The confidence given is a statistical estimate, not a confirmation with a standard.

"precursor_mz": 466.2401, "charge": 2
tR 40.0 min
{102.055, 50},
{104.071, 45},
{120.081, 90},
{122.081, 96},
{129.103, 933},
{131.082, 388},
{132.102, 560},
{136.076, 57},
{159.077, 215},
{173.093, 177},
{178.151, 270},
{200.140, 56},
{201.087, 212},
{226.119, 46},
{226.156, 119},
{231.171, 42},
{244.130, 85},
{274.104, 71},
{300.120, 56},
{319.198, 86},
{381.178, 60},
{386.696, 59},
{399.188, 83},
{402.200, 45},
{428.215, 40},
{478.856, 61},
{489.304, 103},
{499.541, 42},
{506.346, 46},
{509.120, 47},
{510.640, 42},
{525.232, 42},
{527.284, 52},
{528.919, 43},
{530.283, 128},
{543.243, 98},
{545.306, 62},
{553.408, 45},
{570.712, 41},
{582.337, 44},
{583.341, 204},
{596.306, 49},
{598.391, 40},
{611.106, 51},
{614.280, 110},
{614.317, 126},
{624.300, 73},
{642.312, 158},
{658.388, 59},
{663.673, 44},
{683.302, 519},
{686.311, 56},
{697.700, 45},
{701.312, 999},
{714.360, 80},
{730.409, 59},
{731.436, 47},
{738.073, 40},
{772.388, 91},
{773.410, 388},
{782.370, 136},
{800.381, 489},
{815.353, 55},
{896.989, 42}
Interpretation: SADKPDSVL
Confidence in the match: 99%
Chemical formula: C39H66N10O16
Theoretical neutral mass: 930.4658 Da
Error: -0.2 ppm
Annotation:
a2: 131.08
y1: 132.10
b2: 159.08
internal KP: 226.16
y2: 231.17
internal DK: 244.13
b3: 274.10
internal PDS: 300.12
internal PDSV: 399.19
b4: 402.20
internal KPDS: 428.22
y5: 530.28
b6: 614.28
b7-H2O: 683.30
b7: 701.31
a8: 772.39
y7: 773.41
b8-H2O: 782.37
b8: 800.38

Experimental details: Source species: Homo sapiens. Recorded for this sample: strain: HCT116; material: colon cancer cells. A protease was not used on the sample before the peptides were measured. The measurements were made on Orbitrap Fusion Lumos.